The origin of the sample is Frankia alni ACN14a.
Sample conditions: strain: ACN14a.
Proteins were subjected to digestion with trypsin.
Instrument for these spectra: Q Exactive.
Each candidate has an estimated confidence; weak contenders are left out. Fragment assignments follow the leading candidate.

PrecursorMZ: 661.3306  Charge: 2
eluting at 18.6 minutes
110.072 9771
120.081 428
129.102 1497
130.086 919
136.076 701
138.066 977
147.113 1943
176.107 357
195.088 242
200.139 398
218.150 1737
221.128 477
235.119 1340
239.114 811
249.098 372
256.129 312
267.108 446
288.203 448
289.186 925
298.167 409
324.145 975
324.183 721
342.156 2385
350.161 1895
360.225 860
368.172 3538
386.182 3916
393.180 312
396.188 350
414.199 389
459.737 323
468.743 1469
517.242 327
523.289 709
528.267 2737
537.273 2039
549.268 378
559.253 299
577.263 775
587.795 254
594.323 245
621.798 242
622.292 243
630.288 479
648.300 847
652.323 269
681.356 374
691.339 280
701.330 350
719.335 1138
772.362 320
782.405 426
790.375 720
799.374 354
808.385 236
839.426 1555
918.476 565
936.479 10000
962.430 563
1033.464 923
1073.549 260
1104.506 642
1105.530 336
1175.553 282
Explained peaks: imm(H) (110.072), imm(F) (120.081), y1-H2O (129.102), y1-NH3 (130.086), imm(Y) (136.076), y1 (147.113), y2-H2O (200.139), y2 (218.150), a2 (221.128), internal HP (235.119), internal TH (239.114), internal PGT (256.129), y3 (289.186), y4 (360.225), b3-H2O (368.172), b3 (386.182), internal SAYA (393.180), internal PGTSA (414.199), y10-H2O^2 (459.737), y10^2 (468.743), b10^2 (517.242), y5 (523.289), y11-H2O^2 (528.267), y11^2 (537.273), internal PGTSAY (577.263), y12^2 (587.795), y6 (594.323), prec-H2O^2 (652.323), y7 (681.356), y8 (782.405), b8 (799.374), y9 (839.426), y10-H2O (918.476), y10 (936.479), b9 (962.430), b10 (1033.464), y11 (1073.549), b11 (1104.506), b12 (1175.553)
Top hit: FTHPGTSAYAAAK
How sure: firm
Molecular formula: C60H88N16O18 | Monoisotopic mass: 1320.6463 Da | Error: +0.3 ppm | Explained intensity: 78% | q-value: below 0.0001 | Order not fixed by the main ion series: none